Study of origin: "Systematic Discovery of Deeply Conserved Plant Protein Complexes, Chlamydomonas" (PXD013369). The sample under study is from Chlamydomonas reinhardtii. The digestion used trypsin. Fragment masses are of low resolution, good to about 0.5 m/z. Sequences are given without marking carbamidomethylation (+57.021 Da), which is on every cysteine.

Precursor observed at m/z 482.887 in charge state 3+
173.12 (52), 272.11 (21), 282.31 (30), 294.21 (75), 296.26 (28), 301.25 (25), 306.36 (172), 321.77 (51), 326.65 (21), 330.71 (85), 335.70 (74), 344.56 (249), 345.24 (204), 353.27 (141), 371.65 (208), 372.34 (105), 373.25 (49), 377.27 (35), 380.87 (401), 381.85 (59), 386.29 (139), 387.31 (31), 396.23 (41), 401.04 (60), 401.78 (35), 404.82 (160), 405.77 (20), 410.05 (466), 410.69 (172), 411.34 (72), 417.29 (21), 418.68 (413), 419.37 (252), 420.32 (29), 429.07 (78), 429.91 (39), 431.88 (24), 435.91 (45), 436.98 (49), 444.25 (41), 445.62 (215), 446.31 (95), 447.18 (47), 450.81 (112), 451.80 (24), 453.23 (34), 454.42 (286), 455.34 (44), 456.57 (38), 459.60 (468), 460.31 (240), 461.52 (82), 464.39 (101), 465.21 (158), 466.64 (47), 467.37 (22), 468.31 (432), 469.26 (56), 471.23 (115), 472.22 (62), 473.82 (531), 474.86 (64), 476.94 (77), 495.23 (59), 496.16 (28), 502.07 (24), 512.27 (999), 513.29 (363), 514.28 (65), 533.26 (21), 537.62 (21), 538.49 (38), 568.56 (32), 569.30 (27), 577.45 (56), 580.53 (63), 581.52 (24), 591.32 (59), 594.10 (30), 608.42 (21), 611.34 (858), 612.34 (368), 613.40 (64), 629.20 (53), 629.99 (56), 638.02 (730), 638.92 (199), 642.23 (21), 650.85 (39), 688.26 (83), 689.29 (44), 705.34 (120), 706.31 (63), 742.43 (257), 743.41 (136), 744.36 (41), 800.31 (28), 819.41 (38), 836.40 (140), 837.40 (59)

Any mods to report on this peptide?
Reportable modification: yes; dioxidation on W9.

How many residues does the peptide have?
It has 11 residues.

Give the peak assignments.
294.21: y2 +FK
512.27: y3 +W(+31.99)
611.34: y4 +V
306.36: y4^2
742.43: y5 +M
371.65: y5^2
638.02: y9^2
173.12: b2 +GD
444.25: b4 +DR
591.32: b5 +F
705.34: b6 +N
353.27: b6^2
836.40: b7 +M
418.68: b7^2
468.31: b8^2 +V
513.29: y3 13C
612.34: y4 13C
706.31: b6 13C
743.41: y5 13C
837.40: b7 13C

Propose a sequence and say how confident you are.
GDDRFNMVW(+31.99)FK, strong, 90%

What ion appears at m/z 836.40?
m/z 836.40 = b7; the first 7 residues (GDDRFNM), charge 1+.

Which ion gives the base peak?
m/z: 512.27 | Ion: y3 | Description: the last 3 residues (WFK), charge 1+

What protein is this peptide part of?
Pherophorin domain-containing protein (CHLRE_07g346900v5, A0A2K3DL05), residues 140 to 150; number of other genes with the same peptide: 1.

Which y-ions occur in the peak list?
y2, y3, y4, y5 and y9.